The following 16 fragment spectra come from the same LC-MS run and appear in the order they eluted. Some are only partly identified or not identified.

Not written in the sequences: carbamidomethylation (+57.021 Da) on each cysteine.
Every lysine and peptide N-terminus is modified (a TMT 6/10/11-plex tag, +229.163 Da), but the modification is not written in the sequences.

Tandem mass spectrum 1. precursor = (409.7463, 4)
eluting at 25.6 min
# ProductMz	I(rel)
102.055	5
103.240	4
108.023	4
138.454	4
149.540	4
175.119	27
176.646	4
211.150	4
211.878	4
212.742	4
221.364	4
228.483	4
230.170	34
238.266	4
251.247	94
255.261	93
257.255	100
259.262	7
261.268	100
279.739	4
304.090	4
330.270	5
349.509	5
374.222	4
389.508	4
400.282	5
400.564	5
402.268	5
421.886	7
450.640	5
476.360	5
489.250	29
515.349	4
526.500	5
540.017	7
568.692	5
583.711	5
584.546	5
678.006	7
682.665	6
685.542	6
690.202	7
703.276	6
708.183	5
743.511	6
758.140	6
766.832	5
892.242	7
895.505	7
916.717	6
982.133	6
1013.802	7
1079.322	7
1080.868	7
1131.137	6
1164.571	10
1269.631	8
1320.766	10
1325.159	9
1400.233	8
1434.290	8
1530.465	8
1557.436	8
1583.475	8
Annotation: intact tag at 230.17 | b3 at 489.25 | y1 at 175.12 | immonium E at 102.06 | y2-NH3 at 515.35 | b2 at 374.22
Proposed peptides:
- GSDKEEKR: low, 40%
- something unlisted: low, 60%

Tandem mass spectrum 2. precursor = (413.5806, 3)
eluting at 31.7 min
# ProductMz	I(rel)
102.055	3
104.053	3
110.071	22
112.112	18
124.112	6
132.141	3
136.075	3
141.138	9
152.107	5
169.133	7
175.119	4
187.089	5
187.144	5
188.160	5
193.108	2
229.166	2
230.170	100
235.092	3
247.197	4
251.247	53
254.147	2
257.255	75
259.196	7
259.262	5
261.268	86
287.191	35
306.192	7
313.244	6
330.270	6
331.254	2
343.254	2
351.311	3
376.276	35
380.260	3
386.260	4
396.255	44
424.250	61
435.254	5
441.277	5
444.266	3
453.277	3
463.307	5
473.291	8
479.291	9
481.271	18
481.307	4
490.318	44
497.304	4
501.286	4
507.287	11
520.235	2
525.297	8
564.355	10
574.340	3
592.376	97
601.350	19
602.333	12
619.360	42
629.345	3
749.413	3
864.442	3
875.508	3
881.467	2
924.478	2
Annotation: intact tag at 230.17 | b2 at 424.25 | y2 at 490.32 | a2 at 396.26 | b1 at 287.19 | y1 at 376.28 | immonium H at 110.07 | y2-NH3 at 473.29 | a1 at 259.20 | b5 at 749.41
Proposed peptides:
- GHPDINK: low, 50%
- something unlisted: low, 50%

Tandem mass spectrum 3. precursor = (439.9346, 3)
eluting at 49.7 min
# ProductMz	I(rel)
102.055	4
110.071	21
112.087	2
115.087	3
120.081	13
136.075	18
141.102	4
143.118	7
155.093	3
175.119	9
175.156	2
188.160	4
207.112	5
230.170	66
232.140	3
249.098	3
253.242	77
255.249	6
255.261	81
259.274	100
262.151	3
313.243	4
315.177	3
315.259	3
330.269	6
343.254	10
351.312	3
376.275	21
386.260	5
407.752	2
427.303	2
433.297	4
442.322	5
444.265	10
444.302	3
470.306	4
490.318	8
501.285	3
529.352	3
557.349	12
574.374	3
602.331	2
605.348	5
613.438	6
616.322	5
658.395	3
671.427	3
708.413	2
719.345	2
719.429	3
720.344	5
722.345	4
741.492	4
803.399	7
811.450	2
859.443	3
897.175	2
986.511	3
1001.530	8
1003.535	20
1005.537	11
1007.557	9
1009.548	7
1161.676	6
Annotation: intact tag at 230.17 | y1 at 376.28 | b3 at 557.35 | b1 at 343.25 | y2 at 490.32 | b2 at 442.32 | y3 at 605.35 | y5-NH3 at 859.44 | a1 at 315.26 | a3 at 529.35 | immonium R-NH3 at 112.09 | b5-NH3 at 811.45
Proposed peptides:
- LVDRDNK: medium, 80%
- something unlisted: very low, 20%

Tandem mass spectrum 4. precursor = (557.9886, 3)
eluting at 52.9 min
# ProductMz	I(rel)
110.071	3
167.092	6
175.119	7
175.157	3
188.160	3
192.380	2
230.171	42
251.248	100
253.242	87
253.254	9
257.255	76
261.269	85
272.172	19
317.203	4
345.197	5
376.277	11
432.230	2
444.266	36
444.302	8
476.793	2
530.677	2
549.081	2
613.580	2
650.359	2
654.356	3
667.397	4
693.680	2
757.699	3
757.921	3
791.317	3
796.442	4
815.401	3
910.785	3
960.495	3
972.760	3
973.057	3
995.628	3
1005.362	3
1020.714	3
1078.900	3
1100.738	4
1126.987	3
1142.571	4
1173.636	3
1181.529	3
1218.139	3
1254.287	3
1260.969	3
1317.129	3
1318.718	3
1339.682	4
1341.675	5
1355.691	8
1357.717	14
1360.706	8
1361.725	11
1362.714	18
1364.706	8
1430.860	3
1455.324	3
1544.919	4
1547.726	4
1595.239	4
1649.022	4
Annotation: intact tag at 230.17 | y1 at 376.28 | b1 at 345.20 | y3 at 667.40 | a1 at 317.20 | y4 at 796.44 | b2 at 432.23
Proposed peptides:
- DSSKEQYK: medium, 70%
- something unlisted: very low, 30%

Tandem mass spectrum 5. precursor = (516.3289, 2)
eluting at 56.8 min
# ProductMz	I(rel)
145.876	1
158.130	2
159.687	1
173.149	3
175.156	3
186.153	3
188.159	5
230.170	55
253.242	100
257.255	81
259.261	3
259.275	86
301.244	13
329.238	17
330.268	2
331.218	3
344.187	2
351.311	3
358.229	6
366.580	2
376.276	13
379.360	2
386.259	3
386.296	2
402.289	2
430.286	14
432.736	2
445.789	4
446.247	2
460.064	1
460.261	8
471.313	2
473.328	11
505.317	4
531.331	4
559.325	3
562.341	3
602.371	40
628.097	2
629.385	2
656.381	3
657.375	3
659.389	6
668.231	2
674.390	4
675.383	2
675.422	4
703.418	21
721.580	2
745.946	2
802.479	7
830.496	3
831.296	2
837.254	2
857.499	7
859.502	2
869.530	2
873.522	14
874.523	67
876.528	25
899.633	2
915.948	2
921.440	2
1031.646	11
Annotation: none made
Proposed peptides: unidentified

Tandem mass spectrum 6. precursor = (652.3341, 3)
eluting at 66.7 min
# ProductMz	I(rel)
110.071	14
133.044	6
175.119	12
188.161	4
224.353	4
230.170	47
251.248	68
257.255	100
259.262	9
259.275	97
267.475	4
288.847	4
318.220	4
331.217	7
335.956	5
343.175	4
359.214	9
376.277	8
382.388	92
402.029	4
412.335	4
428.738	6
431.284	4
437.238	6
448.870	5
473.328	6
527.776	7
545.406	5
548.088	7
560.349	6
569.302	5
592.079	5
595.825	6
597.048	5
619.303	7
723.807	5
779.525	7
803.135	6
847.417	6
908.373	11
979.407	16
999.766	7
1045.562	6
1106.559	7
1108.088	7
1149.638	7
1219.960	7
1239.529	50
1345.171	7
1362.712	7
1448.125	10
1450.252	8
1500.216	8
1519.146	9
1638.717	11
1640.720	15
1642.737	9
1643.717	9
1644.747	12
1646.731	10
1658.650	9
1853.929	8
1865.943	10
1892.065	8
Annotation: y10 at 1239.53 | intact tag at 230.17 | y8 at 979.41 | y1 at 175.12 | y7 at 908.37 | b1 at 359.21 | y5 at 619.30 | a1 at 331.22 | immonium C(cam) at 133.04 | b6-NH3²⁺ at 595.83 | y3-NH3 at 343.18
Proposed peptides:
- EKPYACEVCNAR: fairly high, 90%
PTMs: only the fixed ones; Species: Mytilus galloprovincialis

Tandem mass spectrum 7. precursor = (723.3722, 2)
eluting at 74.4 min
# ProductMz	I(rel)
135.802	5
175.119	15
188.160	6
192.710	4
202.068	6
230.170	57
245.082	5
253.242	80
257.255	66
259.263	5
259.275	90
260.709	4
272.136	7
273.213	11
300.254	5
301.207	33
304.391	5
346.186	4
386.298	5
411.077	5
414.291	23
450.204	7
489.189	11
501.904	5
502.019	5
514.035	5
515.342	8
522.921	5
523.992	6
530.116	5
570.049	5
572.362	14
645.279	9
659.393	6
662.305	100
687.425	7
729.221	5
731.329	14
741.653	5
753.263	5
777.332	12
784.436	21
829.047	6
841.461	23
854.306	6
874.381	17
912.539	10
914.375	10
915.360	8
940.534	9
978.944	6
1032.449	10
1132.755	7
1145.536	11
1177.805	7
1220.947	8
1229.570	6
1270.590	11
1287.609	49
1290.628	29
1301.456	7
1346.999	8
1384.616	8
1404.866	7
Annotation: none made
Proposed peptides: no peptide assigned

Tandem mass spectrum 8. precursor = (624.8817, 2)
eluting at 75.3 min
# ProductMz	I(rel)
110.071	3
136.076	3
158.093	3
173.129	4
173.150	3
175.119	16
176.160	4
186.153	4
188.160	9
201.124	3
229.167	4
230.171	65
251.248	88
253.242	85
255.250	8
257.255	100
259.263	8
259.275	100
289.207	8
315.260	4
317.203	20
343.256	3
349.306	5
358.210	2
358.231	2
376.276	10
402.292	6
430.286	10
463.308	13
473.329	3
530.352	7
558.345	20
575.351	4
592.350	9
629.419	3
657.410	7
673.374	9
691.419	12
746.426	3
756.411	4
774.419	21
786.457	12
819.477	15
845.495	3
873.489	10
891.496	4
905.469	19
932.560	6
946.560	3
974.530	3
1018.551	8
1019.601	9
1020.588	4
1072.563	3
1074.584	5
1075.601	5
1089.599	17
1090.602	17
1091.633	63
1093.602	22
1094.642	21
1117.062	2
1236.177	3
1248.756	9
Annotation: intact tag at 230.17 | b3 at 558.35 | b1 at 317.20 | y5 at 819.48 | y2 at 463.31 | b5 at 786.46 | y4 at 691.42 | b6 at 873.49 | b2 at 430.29 | y1 at 376.28 | p at 1248.76 | y3 at 592.35 | a1 at 289.21 | a3 at 530.35 | b4 at 657.41 | a2 at 402.29 | y6 at 932.56 | a4 at 629.42 | a6 at 845.50
Proposed peptides:
- SIQVESK: fairly high, 90%
PTMs: only the fixed ones

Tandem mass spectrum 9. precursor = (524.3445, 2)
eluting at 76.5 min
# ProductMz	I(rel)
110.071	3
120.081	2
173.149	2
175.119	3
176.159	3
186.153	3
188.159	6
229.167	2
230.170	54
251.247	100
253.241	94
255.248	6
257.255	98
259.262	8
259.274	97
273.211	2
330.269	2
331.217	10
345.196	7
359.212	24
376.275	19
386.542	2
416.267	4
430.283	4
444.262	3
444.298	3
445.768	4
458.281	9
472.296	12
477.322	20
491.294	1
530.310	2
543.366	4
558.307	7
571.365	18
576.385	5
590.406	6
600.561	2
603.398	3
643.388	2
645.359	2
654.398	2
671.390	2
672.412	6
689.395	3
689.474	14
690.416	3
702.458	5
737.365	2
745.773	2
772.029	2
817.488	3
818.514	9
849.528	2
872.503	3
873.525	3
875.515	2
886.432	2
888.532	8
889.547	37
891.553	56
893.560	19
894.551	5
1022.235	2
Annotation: none made
Proposed peptides: no confident match

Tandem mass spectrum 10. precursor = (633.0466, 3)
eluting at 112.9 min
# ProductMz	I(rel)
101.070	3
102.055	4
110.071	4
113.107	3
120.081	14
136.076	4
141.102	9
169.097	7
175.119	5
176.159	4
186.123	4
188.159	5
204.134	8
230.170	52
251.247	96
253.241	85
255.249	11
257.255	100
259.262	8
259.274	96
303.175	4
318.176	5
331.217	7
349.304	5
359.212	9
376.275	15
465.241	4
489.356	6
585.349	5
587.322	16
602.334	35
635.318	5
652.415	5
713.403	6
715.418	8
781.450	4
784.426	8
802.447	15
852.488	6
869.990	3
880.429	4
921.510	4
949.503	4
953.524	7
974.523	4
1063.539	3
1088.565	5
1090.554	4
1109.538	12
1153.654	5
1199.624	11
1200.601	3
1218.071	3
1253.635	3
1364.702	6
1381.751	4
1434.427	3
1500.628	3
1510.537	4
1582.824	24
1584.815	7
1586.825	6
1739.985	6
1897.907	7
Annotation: intact tag at 230.17 | b3 at 587.32 | y1 at 376.28 | b1 at 359.21 | a1 at 331.22 | y5 at 852.49 | y2 at 489.36 | y8²⁺ at 713.40 | y3 at 652.42 | y4 at 781.45 | immonium E at 102.06 | immonium Y at 136.08
Proposed peptides:
- ELDKTAEYLK: fairly high, 90%
PTMs: only the fixed ones; Species: Mytilus galloprovincialis

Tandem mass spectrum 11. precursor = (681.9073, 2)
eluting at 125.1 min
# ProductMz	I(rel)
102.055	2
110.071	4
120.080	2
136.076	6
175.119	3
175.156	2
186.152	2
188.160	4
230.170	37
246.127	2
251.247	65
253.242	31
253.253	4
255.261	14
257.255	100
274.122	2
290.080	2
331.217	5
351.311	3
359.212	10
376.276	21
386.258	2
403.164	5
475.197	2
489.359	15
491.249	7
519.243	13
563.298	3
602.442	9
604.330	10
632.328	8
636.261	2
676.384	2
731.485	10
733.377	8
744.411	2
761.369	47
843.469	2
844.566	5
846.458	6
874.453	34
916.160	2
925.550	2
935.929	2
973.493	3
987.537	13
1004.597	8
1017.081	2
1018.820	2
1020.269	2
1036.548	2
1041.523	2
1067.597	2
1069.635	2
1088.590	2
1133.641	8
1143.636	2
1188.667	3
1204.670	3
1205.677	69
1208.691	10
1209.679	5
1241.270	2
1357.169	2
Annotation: b4 at 761.37 | intact tag at 230.17 | b5 at 874.45 | y1 at 376.28 | y2 at 489.36 | b2 at 519.24 | b6 at 987.54 | y4 at 731.49 | b1 at 359.21 | a3 at 604.33 | y3 at 602.44 | a4 at 733.38 | y6 at 1004.60 | b3 at 632.33 | a2 at 491.25 | a5 at 846.46 | a1 at 331.22 | CIE internal at 403.16 | y5 at 844.57 | immonium E at 102.06
Proposed peptides:
- ECIEIIK: very low, 30%
- EICEIIK: very low, 10%
- ELCEILK: very low, 10%
- something unlisted: low, 50%

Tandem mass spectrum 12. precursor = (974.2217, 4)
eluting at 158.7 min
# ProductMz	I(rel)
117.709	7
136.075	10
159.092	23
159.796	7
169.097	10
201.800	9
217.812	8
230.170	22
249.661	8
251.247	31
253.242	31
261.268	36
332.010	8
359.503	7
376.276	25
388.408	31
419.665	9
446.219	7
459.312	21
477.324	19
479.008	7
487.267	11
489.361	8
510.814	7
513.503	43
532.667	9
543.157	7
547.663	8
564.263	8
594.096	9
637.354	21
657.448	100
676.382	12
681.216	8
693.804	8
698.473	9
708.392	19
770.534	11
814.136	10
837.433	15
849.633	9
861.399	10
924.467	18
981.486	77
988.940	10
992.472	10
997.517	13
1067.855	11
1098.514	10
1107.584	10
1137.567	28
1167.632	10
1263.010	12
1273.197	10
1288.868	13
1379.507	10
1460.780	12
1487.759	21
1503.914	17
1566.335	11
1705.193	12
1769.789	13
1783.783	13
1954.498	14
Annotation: y7 at 981.49 | y9 at 1137.57 | y1 at 376.28 | immonium W at 159.09 | intact tag at 230.17 | y2-H2O at 459.31 | y3 at 637.35 | y2 at 477.32 | y4 at 708.39 | y6 at 924.47 | y5 at 837.43 | b3 at 487.27
Proposed peptides:
- AEGAENIRLPQADCCALADAQSWGVGSEACTK: fairly high, 90%
PTMs: only the fixed ones; Species: Mytilus galloprovincialis

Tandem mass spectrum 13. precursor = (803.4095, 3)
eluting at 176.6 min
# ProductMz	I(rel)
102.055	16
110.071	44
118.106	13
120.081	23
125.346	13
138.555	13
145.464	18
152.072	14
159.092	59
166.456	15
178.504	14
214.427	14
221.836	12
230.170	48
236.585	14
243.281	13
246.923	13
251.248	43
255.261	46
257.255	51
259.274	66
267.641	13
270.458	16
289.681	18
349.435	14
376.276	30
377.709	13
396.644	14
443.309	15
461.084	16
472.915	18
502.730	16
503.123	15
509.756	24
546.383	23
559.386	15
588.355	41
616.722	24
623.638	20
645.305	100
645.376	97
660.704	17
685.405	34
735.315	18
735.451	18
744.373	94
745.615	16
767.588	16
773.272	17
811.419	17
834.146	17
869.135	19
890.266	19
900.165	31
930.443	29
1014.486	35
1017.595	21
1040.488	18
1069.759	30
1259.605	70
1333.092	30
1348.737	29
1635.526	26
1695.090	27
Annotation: b4 at 645.31 | y4 at 645.38 | b5 at 744.37 | b9 at 1259.61 | immonium W at 159.09 | intact tag at 230.17 | y3 at 588.36 | b7-NH3 at 1014.49 | y1 at 376.28 | b6 at 930.44 | immonium F at 120.08
Proposed peptides:
- QDGDVWTLDFGSNVGPDK: fairly high, 90%
PTMs: only the fixed ones; Species: Mytilus galloprovincialis

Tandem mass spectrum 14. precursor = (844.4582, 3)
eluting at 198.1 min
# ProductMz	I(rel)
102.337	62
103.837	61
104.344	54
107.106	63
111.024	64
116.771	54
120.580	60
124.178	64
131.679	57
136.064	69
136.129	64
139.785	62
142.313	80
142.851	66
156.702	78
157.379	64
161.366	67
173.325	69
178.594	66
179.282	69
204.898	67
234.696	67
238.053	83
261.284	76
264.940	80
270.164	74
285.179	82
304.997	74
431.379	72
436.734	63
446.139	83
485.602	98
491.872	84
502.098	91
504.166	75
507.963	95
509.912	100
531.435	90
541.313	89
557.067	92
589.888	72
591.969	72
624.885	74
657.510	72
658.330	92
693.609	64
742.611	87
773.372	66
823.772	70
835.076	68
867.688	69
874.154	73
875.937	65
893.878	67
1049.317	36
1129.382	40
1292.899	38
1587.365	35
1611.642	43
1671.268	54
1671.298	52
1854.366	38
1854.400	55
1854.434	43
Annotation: none made
Proposed peptides: no peptide assigned

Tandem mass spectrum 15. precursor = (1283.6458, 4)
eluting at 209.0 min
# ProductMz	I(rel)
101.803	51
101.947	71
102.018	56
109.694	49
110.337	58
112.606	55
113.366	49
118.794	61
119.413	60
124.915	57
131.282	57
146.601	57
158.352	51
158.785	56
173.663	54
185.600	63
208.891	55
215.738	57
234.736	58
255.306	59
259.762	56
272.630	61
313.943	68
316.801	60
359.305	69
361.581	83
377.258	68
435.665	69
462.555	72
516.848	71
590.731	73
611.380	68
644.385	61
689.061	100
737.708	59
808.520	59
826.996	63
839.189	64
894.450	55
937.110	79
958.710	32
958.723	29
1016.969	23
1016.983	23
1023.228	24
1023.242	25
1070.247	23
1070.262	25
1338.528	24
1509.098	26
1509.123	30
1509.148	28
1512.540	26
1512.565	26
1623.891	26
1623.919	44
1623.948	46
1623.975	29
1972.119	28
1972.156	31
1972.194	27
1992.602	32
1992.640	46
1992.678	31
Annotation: none made
Proposed peptides: unidentified

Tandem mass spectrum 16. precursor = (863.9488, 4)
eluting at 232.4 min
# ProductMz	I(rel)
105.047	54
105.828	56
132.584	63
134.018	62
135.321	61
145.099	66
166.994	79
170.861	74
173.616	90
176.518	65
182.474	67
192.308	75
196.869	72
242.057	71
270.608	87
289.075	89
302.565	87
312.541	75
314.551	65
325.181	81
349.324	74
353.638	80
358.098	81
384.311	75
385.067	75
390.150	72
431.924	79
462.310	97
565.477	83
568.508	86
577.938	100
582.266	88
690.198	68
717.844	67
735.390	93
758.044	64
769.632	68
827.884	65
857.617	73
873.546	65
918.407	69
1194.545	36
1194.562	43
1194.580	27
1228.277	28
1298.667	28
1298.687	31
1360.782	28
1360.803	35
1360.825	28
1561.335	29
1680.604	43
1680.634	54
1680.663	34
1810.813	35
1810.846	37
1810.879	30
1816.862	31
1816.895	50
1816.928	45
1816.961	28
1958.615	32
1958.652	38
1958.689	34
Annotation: none made
Proposed peptides: no reliable match

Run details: The analysed material came from Mytilus galloprovincialis. Recorded for this sample: run type: fraction series; material: gills; mixed conditions: control, solvent control (acetone) and TDCPP 10 µg/L at 7 and 28 days; extract: high pH reversed-phase peptide fraction; fraction: fraction 4. Digest: trypsin. The spectra were recorded on LTQ Orbitrap Elite.